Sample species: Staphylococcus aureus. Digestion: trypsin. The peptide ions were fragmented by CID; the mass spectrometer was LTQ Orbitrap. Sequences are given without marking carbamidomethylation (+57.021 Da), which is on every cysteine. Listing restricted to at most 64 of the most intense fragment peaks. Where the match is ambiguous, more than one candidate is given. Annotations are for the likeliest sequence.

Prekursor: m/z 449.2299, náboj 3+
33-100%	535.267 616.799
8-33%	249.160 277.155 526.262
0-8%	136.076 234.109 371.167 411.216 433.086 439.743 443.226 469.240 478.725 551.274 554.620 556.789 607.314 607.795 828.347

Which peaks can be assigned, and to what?
136.076 Imm-Y
234.109 y(2)
249.160 a(2)
277.155 b(2)
371.167 y(3)
443.226 precursor-18^3+
478.725 y(8)^2+
526.262 y(9)-18^2+
535.267 y(9)^2+
556.789 b(9)^2+
607.314 b(10)^2+
607.795 y(10)-18^2+
616.799 y(10)^2+
828.347 y(7)

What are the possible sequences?
IYIKDENVHTN
Confidence: confident, 99%
Also possible: none

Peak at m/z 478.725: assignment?
Ion y(8)^2+ is the peak at m/z 478.725: the last 8 residues (KDENVHTN), charge 2+.